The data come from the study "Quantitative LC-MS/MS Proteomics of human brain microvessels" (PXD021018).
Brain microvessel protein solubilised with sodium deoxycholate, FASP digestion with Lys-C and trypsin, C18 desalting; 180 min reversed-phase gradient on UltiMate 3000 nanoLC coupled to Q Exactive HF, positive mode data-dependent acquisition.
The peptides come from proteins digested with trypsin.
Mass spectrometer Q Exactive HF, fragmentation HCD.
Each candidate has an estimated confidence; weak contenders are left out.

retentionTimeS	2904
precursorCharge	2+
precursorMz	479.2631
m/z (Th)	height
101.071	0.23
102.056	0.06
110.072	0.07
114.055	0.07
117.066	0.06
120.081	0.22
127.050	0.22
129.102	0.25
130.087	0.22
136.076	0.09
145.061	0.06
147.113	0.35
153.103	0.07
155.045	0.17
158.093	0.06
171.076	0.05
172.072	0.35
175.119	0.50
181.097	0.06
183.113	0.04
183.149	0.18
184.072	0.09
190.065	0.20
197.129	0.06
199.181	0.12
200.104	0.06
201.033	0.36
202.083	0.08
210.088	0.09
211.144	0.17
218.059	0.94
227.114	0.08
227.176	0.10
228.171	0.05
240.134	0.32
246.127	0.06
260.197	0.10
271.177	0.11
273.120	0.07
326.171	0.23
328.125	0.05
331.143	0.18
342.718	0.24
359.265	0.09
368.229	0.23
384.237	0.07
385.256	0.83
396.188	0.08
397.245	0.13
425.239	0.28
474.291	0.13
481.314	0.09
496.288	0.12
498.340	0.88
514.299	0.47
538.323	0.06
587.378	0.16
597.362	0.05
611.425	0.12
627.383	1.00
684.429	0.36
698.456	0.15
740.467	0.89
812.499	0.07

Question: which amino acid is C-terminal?
R, arginine.

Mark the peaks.
175.119 [y1]; 385.256 [y3]; 514.299 [y4]; 627.383 [y5]; 740.467 [y6]; 218.059 [b2]; 331.143 [b3]; 158.093 [y1-NH3]; 271.177 [y2-NH3]; 368.229 [y3-NH3]; 496.288 [y4-H2O]; 190.065 [a2]; 183.149 [internal PI-CO]; 199.181 [internal LL-CO]; 211.144 [internal PI]; 227.176 [internal LL]; 102.056 [immonium E]

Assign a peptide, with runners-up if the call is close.
GC[+57.0215]LLEPIR (confidence 99%)
Probably mixed in: GSNSLPLLR [z=2] - 145.061 [b2]; 498.340 [y4]; 611.425 [y5]; 698.456 [y6]; 812.499 [y7]